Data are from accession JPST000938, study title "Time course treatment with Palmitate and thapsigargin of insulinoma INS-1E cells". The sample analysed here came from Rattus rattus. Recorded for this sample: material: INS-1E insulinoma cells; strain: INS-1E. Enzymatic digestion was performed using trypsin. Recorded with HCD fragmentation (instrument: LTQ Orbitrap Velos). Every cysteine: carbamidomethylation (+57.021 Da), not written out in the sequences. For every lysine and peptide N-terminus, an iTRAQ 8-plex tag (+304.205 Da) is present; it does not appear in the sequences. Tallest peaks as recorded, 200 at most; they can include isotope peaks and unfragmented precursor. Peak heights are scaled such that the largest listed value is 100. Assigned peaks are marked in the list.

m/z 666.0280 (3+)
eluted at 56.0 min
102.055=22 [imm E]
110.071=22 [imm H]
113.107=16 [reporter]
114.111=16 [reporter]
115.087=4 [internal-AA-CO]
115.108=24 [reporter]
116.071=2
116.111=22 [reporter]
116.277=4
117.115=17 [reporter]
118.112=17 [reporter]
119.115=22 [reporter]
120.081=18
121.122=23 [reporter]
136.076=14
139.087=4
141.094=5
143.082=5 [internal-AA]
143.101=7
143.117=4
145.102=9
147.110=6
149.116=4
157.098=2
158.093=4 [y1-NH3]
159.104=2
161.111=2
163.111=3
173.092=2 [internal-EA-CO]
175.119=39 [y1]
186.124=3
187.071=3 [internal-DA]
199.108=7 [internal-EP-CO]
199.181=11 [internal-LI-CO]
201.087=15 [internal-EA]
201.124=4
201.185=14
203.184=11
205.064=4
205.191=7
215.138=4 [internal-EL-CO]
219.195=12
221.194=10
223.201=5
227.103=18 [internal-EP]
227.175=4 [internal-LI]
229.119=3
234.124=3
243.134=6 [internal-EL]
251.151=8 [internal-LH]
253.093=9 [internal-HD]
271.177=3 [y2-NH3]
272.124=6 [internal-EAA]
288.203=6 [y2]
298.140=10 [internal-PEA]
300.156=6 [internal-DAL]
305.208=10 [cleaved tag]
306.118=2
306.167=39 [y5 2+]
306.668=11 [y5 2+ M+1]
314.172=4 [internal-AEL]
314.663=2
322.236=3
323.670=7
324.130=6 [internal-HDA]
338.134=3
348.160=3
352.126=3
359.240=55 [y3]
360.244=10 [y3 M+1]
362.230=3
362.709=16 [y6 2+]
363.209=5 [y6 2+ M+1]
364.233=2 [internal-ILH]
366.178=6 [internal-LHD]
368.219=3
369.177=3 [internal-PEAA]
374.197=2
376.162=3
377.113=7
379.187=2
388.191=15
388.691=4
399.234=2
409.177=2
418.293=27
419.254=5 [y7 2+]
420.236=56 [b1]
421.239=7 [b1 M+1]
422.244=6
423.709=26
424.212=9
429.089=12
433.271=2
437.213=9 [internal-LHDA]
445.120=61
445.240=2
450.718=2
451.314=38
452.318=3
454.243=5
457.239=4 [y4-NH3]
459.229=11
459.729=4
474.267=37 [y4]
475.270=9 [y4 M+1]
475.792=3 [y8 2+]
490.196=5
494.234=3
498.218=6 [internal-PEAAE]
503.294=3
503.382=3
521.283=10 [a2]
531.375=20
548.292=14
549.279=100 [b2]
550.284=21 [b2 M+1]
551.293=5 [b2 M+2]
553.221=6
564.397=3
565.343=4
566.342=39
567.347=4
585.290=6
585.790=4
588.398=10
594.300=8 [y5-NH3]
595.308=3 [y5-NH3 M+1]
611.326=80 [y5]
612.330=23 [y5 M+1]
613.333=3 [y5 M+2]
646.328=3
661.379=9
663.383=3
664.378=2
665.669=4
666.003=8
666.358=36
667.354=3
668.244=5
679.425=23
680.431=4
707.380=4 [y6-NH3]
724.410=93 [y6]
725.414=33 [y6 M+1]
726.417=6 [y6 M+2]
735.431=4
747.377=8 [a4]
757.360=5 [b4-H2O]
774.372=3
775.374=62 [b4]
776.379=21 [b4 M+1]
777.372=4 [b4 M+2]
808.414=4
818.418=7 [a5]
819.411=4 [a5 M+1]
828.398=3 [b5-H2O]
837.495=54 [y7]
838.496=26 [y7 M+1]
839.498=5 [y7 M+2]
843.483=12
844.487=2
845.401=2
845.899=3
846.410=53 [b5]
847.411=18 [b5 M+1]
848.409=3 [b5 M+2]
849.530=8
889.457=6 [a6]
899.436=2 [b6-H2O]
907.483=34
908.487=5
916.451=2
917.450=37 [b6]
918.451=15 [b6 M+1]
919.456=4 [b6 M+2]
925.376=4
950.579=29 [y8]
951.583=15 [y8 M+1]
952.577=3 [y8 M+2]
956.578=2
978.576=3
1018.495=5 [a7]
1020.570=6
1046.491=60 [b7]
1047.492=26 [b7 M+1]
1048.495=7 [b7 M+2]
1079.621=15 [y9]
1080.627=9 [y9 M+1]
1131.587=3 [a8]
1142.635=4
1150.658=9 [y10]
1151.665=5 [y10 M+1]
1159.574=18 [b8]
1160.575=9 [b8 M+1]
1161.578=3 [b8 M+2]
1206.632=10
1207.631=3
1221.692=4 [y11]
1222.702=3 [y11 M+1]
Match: DEPEAAELILHDALR, probability 99%
Modifications: only the fixed ones; Elemental formula: C80[13C]7H142N23[15N]O29; Calculated monoisotopic mass: 1995.0580 Da; Bond coverage: 13 of 14; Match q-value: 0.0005; From protein: Tetratricopeptide repeat protein 19, mitochondrial (Ttc19, D4A6D7); Position in protein: 101-115; Order taken from the database: P3-E4